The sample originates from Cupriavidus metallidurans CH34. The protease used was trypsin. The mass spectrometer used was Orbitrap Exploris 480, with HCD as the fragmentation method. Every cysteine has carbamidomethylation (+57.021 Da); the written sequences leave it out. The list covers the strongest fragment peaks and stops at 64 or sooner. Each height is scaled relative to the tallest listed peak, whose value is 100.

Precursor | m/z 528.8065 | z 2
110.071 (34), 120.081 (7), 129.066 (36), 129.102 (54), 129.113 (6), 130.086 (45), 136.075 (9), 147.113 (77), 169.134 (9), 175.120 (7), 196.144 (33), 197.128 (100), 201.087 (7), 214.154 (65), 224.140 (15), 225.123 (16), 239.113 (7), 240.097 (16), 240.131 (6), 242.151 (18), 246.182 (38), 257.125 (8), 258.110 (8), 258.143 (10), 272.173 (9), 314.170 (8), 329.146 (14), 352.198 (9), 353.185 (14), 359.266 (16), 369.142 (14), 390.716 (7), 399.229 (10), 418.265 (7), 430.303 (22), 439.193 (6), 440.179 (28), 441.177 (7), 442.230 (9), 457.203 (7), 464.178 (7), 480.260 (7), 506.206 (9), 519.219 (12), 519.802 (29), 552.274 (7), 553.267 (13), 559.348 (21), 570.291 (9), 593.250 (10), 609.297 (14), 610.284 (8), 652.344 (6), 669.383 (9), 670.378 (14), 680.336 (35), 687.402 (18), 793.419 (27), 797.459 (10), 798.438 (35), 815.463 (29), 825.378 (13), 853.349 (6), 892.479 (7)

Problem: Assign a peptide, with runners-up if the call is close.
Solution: {"QIQQEALVK": "99%"}

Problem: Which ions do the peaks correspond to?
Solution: y1-H2O = 129.102, y1-NH3 = 130.086, y1 = 147.113, EA internal = 201.087, a2 = 214.154, b2-H2O = 224.140, b2-NH3 = 225.123, QE-H2O internal = 240.097, b2 = 242.151, y2 = 246.182, QQ internal = 257.125, QE internal = 258.110, EAL internal = 314.170, QEA internal = 329.146, b3-H2O = 352.198, b3-NH3 = 353.185, y3 = 359.266, y7-H2O^2 = 399.229, y4 = 430.303, QEAL internal = 442.230, QQEA internal = 457.203, b4-H2O = 480.260, parent-H2O^2 = 519.802, y5 = 559.348, b5-H2O = 609.297, b5-NH3 = 610.284, y6-NH3 = 670.378, b6-H2O = 680.336, y6 = 687.402, b7-H2O = 793.419, y7-H2O = 797.459, y7-NH3 = 798.438, y7 = 815.463

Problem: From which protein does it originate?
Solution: RNA polymerase sigma factor RpoS (rpoS, Q1LLI2), residues 362 to 370.

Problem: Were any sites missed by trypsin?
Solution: No.